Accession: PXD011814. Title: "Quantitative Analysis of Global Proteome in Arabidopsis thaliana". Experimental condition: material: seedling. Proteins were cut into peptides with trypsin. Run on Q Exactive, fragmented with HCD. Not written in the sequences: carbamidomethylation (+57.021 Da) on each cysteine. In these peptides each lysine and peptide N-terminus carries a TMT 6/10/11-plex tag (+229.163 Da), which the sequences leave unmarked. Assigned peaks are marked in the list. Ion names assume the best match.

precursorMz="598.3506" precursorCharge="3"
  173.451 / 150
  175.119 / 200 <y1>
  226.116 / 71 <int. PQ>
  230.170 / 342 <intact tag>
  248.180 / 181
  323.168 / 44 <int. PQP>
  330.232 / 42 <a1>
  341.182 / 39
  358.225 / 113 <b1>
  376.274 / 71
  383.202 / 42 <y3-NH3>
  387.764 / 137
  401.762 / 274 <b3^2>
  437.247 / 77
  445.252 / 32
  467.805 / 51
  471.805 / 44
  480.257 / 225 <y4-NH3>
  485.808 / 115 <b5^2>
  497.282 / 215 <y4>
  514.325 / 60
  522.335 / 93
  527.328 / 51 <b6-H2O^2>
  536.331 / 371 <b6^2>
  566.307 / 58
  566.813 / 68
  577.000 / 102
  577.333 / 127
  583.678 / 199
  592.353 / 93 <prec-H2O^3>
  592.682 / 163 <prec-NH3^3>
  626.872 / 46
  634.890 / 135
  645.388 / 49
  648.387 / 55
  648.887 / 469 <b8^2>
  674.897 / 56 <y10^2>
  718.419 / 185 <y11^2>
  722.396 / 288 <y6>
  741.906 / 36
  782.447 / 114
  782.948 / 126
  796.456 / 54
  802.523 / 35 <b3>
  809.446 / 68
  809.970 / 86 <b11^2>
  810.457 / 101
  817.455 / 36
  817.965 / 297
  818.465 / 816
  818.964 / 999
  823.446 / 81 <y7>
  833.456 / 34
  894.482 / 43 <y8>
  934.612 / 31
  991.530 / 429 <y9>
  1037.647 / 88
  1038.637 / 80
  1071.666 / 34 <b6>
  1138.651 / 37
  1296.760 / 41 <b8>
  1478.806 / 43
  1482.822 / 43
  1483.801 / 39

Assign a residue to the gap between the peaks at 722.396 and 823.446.
The match is threonine (T): gap 101.050, residue mass 101.048.

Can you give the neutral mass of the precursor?
Taking the proton mass 1.00728 off the m/z and then multiplying by 3 gives 1792.030 Da.

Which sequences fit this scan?
QSKPATPQPPQR
Confidence in the match: high, 99%